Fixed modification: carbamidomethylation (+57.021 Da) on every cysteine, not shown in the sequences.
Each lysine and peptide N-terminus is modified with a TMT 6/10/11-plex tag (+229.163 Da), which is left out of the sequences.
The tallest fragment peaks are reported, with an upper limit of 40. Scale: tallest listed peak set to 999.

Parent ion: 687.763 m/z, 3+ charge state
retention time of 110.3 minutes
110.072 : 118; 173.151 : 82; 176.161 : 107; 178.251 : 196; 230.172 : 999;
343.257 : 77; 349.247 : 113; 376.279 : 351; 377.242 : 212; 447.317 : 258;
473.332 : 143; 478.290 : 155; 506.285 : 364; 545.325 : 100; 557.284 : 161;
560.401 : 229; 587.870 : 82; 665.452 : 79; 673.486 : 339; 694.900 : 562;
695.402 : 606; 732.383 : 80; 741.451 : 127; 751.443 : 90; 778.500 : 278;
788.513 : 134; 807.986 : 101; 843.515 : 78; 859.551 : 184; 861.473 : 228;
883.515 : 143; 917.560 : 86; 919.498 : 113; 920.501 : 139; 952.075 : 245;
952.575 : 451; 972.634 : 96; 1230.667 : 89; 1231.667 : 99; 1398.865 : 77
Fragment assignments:
y1 +K	376.279
y2 +A	447.317
y3 +L	560.401
y4 +I	673.486
y5 +D	788.513
y6 +A	859.551
y7 +I	972.634
y8²⁺ +K	665.452
y10²⁺ +PE	778.500
b1 +F	377.242
b2 +E	506.285
b4 +PE	732.383
b5²⁺ +K	545.325
b8²⁺ +IAD	694.900
b9²⁺ +I	751.443
b10²⁺ +L	807.986
a1	349.247
a2	478.290
int. PEKIAD	883.515
tag ion	230.172
b8²⁺ isotope	695.402
Candidates, best first: {"FEPEKIADILAK": "99%"}
Taxon: Desulfitobacterium hafniense | Neutral mass: 2060.267 Da

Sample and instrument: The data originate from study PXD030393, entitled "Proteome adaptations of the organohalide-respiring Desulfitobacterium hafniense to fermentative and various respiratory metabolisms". The sample material stems from Desulfitobacterium hafniense DCB-2. Sample details: strain: DCB-2; material: cells; extract: OFF-Gel peptide fraction; fraction: 02. The digestion used trypsin. Fragment spectra were generated by HCD and measured on Orbitrap Fusion Lumos.